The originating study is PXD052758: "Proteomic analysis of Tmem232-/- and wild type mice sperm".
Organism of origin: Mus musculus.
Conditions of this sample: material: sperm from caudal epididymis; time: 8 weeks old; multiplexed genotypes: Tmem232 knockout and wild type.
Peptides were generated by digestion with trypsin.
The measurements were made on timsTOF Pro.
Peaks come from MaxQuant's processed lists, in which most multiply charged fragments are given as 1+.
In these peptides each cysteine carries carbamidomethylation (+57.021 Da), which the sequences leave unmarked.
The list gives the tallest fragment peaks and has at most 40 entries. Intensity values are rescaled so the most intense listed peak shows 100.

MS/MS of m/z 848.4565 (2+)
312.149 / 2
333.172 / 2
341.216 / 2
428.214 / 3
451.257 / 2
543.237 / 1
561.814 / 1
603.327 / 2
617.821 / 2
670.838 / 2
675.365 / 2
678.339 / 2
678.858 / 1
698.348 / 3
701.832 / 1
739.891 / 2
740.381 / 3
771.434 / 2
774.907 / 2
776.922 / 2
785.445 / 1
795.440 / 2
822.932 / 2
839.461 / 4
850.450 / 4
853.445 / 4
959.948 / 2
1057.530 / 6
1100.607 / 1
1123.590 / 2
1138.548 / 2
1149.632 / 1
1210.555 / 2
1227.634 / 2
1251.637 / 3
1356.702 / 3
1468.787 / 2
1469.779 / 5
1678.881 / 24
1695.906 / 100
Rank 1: QVLQGLGFGVTGALDAK, carrying a sodium ion in place of a proton (+21.982 Da) at an undetermined site
Certainty: 40%
Alternative assignments: none
Observed mass: 1694.898 Da
Fragment annotation: 341.216 is b3 | 678.339 is y14^2 | 839.461 is precursor-H2O^2 | 853.445 is y9 | 1057.530 is y11 | 1100.607 is b11 | 1227.634 is y13 | 1468.787 is y15 | 1695.906 is precursor